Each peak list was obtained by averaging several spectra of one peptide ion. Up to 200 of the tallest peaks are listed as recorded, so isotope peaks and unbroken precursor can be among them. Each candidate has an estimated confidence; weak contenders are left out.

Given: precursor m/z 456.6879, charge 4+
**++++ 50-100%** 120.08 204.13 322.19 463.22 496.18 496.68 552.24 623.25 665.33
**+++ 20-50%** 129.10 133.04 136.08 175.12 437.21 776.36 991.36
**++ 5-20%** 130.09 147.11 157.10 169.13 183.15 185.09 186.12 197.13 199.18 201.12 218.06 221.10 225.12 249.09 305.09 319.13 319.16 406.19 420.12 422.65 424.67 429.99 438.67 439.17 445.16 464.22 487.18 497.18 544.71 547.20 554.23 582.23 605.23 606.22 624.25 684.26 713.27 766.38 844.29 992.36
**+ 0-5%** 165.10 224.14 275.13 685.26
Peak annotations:
147.11,y1+ +K
204.13,y2+ +G
319.16,y3+ +D
406.19,y4+ +S
463.22,y5+ +G
623.25,y6+ +C[+57.0215]
582.23,b4+
713.27,b5+ +M
438.67,b6++ +Y
991.36,b7+ +D
496.18,b7++
544.71,b8++ +P
129.10,y1-H2O+
130.09,y1-NH3+
186.12,y2-H2O+
605.23,y6-H2O+
606.22,y6-NH3+
487.18,b7-H2O++
554.23,a4+
685.26,a5+
218.06,internal-C[+57.0215]G
275.13,internal-HH
305.09,internal-C[+57.0215]GS
420.12,internal-C[+57.0215]GSD
547.20,internal-HMYD
120.08,imm(F)
133.04,imm(C(cam))
136.08,imm(Y)
439.17,b6++ M+1
464.22,y5+ M+1
496.68,b7++ M+1
497.18,b7++ M+2
624.25,y6+ M+1
992.36,b7+ M+1
Best candidate: FC[+57.0215]HHMYDPIC[+57.0215]GSDGK
Probability correct: 0.99
Calculated mass: 1822.7225 Da; Explained intensity: 62%; Backbone bonds with an ion: 11 of 14; From protein: Serine protease inhibitor Kazal-type 9 (SPINK9, Q5DT21); Species: Homo sapiens; Order not shown by the fragments: F1-H4

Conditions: Source species: Homo sapiens. Precursors were fragmented using HCD.